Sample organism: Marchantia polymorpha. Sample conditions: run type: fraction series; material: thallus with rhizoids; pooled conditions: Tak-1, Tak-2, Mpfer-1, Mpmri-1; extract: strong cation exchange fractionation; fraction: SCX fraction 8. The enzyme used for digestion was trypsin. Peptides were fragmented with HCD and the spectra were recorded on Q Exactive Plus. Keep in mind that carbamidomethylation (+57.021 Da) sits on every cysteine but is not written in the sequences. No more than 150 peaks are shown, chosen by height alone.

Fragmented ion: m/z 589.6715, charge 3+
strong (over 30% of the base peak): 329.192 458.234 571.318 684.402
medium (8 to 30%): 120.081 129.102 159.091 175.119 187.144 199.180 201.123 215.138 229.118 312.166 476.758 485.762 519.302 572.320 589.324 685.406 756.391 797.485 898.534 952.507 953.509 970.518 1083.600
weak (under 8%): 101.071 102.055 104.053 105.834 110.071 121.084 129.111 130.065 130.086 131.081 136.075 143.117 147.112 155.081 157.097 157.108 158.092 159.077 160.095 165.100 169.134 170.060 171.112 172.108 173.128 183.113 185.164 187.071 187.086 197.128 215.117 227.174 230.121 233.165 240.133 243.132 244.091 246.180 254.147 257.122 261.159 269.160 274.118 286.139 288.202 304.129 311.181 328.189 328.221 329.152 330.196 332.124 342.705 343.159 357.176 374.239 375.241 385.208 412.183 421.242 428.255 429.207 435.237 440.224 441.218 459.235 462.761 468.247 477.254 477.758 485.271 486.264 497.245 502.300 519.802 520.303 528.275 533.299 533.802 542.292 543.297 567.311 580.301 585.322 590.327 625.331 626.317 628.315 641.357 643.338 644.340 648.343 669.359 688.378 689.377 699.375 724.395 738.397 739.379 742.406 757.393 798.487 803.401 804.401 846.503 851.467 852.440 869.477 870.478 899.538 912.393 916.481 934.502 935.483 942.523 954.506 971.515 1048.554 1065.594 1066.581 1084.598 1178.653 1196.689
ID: DLVKENGLTLIIEPGR
Assignment confidence: very high, 99%
Theoretical neutral mass: 1765.9938 Da; Explained intensity: 70%; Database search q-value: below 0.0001
Fragment matches:
ion	m/z
Imm-E	102.055
Imm-R	129.111
int GL-CO	143.117
int PG	155.081
y1-H2O	157.108
y1-NH3	158.092
y3^2	165.100
int GL	171.112
y1	175.119
int LT-CO	187.144
int LT-H2O	197.128
int LI-CO	199.180
a2	201.123
int LT	215.138
int LI	227.174
b2	229.118
b2 isotope	230.121
int IE	243.132
int EN	244.091
y3-H2O	311.181
y3-NH3	312.166
b3	328.189
int LTL	328.221
y3	329.192
y3 isotope	330.196
y6^2	342.705
int KENG	429.207
b8^2	435.237
y4-H2O	440.224
y4	458.234
y4 isotope	459.235
b9-H2O^2	476.758
b9-NH3^2	477.254
b9-NH3^2 isotope	477.758
b9^2	485.762
b9^2 isotope	486.264
b10-H2O^2	533.299
b10-H2O^2 isotope	533.802
b5-H2O	567.311
y5	571.318
y5 isotope	572.320
b5	585.322
y6	684.402
y6 isotope	685.406
b7	756.391
b7 isotope	757.393
y7	797.485
y7 isotope	798.487
b8-H2O	851.467
b8-NH3	852.440
b8	869.477
b8 isotope	870.478
y8	898.534
y8 isotope	899.538
a9	942.523
b9-H2O	952.507
b9-H2O isotope	953.509
b9-H2O 2nd isotope	954.506
b9	970.518
b9 isotope	971.515
b10-H2O	1065.594
b10-NH3	1066.581
b10	1083.600
b10 isotope	1084.598
b11	1196.689